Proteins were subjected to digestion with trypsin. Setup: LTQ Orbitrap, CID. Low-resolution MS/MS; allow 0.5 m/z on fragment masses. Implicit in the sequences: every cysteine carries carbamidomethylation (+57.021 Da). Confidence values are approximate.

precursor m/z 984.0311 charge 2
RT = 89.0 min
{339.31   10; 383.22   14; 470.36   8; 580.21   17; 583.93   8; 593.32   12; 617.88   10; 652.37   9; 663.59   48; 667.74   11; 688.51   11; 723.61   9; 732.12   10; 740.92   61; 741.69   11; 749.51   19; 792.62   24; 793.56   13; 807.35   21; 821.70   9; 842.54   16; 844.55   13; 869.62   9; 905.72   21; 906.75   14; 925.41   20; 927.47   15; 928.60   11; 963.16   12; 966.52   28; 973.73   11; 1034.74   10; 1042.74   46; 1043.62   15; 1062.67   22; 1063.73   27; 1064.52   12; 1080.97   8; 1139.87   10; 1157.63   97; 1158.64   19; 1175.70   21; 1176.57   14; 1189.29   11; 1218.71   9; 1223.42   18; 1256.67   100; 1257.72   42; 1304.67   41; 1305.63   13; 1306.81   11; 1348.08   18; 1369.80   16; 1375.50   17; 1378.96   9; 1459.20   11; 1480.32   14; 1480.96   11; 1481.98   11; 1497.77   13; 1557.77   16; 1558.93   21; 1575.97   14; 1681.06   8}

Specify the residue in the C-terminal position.
Lysine [K].

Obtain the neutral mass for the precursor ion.
The expression (m/z − 1.00728) × 2 evaluates to 1966.048 Da.

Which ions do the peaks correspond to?
470.36 (b5), 663.59 (y7), 749.51 (y14^2), 792.62 (y8 or b8-H2O), 842.54 (y16^2), 905.72 (y9), 906.75 (y9 isotope), 925.41 (b9), 927.47 (y18^2), 1042.74 (y10), 1043.62 (y10 isotope), 1062.67 (b10), 1157.63 (y11), 1175.70 (b11), 1176.57 (b11 isotope), 1256.67 (y12), 1257.72 (y12 isotope), 1304.67 (b12), 1305.63 (b12 isotope), 1369.80 (y13), 1497.77 (y14), 1557.77 (b15-H2O), 1558.93 (b15-NH3), 1575.97 (b15)

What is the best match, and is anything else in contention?
LGLADQLVDHIEATVSSAK
Confidence: 99%
Also possible: none